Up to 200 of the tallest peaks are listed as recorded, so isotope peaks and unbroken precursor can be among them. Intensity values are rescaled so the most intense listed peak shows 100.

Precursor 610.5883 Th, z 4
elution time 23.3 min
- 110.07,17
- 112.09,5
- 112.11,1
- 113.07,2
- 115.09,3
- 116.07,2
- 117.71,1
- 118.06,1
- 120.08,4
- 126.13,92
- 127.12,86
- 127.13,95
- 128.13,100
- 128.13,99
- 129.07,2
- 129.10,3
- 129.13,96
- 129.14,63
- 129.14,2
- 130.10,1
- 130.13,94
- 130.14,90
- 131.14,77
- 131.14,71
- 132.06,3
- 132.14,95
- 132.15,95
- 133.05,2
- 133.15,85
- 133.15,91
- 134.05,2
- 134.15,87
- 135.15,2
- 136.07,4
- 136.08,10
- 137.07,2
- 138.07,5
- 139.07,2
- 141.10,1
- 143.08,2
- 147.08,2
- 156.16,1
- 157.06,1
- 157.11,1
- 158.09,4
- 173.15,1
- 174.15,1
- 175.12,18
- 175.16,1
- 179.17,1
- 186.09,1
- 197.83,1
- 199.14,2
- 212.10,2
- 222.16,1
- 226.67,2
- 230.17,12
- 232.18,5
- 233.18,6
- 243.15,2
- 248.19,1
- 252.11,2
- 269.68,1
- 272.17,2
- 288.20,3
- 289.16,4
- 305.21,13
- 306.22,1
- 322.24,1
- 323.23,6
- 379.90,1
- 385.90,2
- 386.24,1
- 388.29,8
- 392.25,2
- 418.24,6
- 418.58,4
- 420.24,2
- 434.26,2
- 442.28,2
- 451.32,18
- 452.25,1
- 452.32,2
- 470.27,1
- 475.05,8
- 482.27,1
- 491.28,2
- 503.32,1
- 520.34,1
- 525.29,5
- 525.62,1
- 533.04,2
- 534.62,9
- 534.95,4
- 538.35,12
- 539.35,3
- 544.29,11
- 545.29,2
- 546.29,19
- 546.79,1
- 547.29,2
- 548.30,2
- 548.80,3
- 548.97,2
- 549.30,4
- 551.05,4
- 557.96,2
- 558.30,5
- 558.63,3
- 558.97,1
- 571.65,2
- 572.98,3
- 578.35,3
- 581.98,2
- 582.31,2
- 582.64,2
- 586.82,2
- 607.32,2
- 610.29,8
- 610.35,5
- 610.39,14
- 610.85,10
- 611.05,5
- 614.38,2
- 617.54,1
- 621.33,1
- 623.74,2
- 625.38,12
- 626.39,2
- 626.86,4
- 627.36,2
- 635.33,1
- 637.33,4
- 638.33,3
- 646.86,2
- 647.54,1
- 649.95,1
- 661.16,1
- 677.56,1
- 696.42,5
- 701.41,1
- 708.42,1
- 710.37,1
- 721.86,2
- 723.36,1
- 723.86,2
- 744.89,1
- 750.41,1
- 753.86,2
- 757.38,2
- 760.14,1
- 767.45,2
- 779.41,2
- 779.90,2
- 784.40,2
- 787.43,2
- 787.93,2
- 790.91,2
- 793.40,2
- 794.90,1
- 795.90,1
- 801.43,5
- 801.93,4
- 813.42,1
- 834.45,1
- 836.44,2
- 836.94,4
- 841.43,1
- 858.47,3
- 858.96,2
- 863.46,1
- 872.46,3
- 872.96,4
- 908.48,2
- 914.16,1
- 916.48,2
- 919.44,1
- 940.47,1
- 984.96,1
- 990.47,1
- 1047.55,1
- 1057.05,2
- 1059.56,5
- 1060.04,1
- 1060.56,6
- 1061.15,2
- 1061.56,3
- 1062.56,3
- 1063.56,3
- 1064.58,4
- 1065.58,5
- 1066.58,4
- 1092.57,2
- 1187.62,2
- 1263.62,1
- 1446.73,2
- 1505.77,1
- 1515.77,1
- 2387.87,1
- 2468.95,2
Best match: (tmtpro)-EK(tmtpro)RDDGYEAAASSK(tmtpro)
ID confidence: 99%
PTMs: a TMTpro tag on the N-terminus, a TMTpro tag on K2 and a TMTpro tag on K14
Elemental formula: C86[13C]21H174N22[15N]6O35
Precursor mass error: +0.7 ppm
Matched intensity: 79%
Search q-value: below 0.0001
Residues the ladder does not order: K2-D4, G6-E8
Ions assigned: reporter 128.13 | reporter 128.13 | reporter 129.13 | reporter 132.14 | reporter 132.15 | reporter 127.13 | reporter 130.13 | reporter 126.13 | reporter 133.15 | reporter 130.14 | reporter 134.15 | reporter 127.12 | reporter 133.15 | reporter 131.14 | reporter 131.14 | reporter 129.14 | y1 451.32 | intact tag 305.21 | y2 538.35 | y3 625.38 | immonium Y 136.08 | b8+++ 534.62 | b5+++ 418.24 | y4 696.42 | b8++ 801.43 | b9+++ 558.30 | immonium R-NH3 112.09 | b5+++ iso1 418.58 | b8+++ iso1 534.95 | b8++ iso1 801.93 | b5++ 626.86 | b10++ iso1 872.96 | b9++ 836.94 | b9+++ iso1 558.63 | b10++ 872.46 | y2 iso1 539.35 | y5 767.45 | reporter 129.14 | y3 iso1 626.39 | y9 1187.62 | b10+++ iso2 582.64 | y1 iso1 452.32 | b5++ iso1 627.36 | b1 434.26 | reporter 135.15 | b6-NH3++ 646.86 | b10+++ 581.98 | b10+++ iso1 582.31 | intact tag iso1 306.22 | b10-H2O++ 863.46 | y2++ 269.68 | b9+++ iso2 558.97 | b4+++ 379.90 | b3-NH3++ 503.32 | y2-H2O 520.34

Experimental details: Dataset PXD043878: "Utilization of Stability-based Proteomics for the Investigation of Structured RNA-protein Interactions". Taxon: Homo sapiens. Conditions of this sample: strain: LNCaP; material: nuclear lysate. Enzyme: trypsin. Mass spectrometer Orbitrap Exploris 480, fragmentation HCD.